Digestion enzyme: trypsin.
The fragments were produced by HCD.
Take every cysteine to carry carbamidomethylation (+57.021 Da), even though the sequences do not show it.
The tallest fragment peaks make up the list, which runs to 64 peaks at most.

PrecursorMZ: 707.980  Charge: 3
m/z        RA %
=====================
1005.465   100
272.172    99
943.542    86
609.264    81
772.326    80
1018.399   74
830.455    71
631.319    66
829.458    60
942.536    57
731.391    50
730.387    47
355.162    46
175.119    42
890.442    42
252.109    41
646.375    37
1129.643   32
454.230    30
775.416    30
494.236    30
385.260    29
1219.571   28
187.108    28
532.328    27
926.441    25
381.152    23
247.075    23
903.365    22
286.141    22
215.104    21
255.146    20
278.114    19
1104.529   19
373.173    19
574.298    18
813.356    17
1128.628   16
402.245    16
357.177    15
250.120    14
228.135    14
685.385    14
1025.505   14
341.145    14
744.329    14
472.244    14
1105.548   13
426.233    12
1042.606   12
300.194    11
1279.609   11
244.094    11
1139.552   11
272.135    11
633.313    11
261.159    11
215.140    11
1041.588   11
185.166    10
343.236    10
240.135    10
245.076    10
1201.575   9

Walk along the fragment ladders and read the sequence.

In neutral form, the 3+ precursor at m/z 707.980 has a mass of 2120.918 Da.

y ladder as read from the C-terminus, with water plus a proton (19.018) as the base:
y1 175.119: +156.101 = R
y2 272.172: +97.053 = P
y3 385.260: +113.088 = L/I
y4 532.328: +147.068 = F
y5 646.375: +114.047 = N
y6 775.416: +129.041 = E
y7 890.442: +115.026 = D
y8 1005.465: +115.023 = D
y9 1104.529: +99.064 = V
y10 1219.571: +115.042 = D
MH+ minus the last y ion: 902.35 = an open gap

Reading the b ions from the N-terminus, with a proton (1.007) as the start:
b2 252.109: +251.102 = a gap consistent with H + N
b3 381.152: +129.043 = E
b4 494.236: +113.084 = L/I
b5 609.264: +115.028 = D
b6 772.326: +163.062 = Y
b7 903.365: +131.039 = M
b8 1018.399: +115.034 = D

These singly charged ions give only part of the sequence: [gap 251.102]ELDYMDVDDENFLPR. Mass does not tell L from I, so L stands for either.

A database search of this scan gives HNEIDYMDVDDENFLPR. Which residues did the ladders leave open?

251.102 = HN (calculated 251.102)
Calculated mass 2120.911 Da; observed 2120.918 Da.

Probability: 99%
Marked peaks:
y1	175.119
y2	272.172
y3	385.260
y4	532.328
y5	646.375
y6	775.416
y7	890.442
y8	1005.465
y9	1104.529
y10	1219.571
b2	252.109
b3	381.152
b4	494.236
b5	609.264
b6	772.326
b7	903.365
b8	1018.399
y2-NH3	255.146
a6	744.329
DV-CO internal	187.108
DV internal	215.104
NE internal	244.094
DE internal	245.076
MD internal	247.075
FL internal	261.159
NEI internal	357.177
Likely co-fragmented peptide: DGISVIVVGGDINR [z=2] - b3 286.141, b4 373.173, y3 402.245, b5 472.244, y5 574.298, y6 631.319, y7 730.387, y8 829.458, y9 942.536